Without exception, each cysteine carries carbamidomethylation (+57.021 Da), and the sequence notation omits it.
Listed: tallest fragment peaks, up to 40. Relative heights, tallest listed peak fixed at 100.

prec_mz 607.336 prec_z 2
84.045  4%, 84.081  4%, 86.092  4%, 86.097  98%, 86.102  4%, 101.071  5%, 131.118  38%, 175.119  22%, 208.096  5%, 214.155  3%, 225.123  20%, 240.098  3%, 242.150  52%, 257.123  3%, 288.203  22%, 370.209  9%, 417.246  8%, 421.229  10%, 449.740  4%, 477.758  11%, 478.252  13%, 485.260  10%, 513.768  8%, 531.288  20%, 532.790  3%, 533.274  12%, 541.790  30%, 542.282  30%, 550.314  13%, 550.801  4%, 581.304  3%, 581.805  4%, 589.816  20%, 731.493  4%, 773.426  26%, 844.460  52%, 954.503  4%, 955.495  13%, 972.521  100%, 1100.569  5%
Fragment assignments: 175.12 [y1], 288.20 [y2], 417.25 [y3], 531.29 [y4], 773.43 [y5], 844.46 [y6], 972.52 [y7], 242.15 [b2], 370.21 [b3], 954.50 [y7-H2O], 955.50 [y7-NH3], 477.76 [y7-H2O++], 478.25 [y7-NH3++], 541.79 [y8-H2O++], 542.28 [y8-NH3++], 225.12 [b2-NH3], 214.16 [a2], 257.12 [int QQ], 84.05 [Imm-E-H2O], 86.10 [Imm-L/I], 101.07 [Imm-Q]
Leading candidate: IQQAK[GG]NEIR, probability 99%
PTMs: a diglycine remnant of ubiquitin on K5; Calculated monoisotopic mass: 1212.6575 Da; Observed mass: 1212.657 Da; Stretches of unproven order: I1-Q2

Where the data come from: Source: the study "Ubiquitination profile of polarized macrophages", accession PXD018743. The biological source of the sample is Mus musculus. Conditions of this sample: material: macrophages; treatment: interleukin-4; extract: K-ε-GG ubiquitin remnant peptide enrichment. The peptides come from proteins digested with trypsin. MS/MS on Q Exactive, fragmentation by HCD.